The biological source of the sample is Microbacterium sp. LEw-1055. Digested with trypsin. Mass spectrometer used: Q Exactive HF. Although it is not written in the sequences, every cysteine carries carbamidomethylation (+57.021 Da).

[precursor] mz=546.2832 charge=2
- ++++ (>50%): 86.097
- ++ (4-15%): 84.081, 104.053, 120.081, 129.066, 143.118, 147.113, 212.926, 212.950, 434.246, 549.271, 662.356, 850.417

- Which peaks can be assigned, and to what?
  147.113 -> y1, 434.246 -> y4, 549.271 -> y5, 662.356 -> y6, 850.417 -> y8, 129.066 -> b2, 84.081 -> imm K-NH3, 86.097 -> imm L/I, 104.053 -> imm M

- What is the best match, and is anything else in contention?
  * AGLGMLDGMVK (prob. 99%)